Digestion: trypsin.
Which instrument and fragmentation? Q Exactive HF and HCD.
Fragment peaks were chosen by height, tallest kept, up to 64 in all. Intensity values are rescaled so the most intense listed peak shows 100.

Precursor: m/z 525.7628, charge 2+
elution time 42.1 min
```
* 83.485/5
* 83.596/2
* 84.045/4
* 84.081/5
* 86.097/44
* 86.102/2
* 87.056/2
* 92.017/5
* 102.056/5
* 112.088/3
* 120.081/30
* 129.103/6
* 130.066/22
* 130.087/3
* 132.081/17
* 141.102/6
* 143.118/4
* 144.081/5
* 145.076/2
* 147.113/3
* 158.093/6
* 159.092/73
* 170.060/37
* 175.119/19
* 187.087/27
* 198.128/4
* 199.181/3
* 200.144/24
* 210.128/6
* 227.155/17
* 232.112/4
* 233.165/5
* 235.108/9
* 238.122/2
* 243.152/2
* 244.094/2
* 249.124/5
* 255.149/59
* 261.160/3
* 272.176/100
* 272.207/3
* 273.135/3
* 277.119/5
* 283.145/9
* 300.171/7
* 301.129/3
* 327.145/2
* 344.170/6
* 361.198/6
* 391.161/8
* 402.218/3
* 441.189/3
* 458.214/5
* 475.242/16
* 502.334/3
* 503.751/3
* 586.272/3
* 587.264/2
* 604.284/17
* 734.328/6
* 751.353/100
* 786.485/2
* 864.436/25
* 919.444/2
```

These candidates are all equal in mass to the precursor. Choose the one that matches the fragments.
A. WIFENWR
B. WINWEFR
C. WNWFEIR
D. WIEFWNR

Selected: A, WIFENWR. Matched b and y ions per candidate: 7 for A, 4 for B, 3 for C and 5 for D.

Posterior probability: 0.99
Fragment annotation: 84.05 is immonium E-H2O | 86.10 is immonium L/I | 87.06 is immonium N | 102.06 is immonium E | 112.09 is immonium R-NH3 | 120.08 is immonium F | 158.09 is y1-NH3 | 159.09 is immonium W | 175.12 is y1 | 233.17 is internal IF-CO | 244.09 is internal EN | 249.12 is internal FE-CO | 261.16 is internal IF | 272.18 is a2 | 273.14 is internal NW-CO | 277.12 is internal FE | 300.17 is b2 | 301.13 is internal NW | 344.17 is y2-NH3 | 361.20 is y2 | 391.16 is internal FEN | 458.21 is y3-NH3 | 475.24 is y3 | 586.27 is y4-H2O | 604.28 is y4 | 734.33 is y5-NH3 | 751.35 is y5 | 864.44 is y6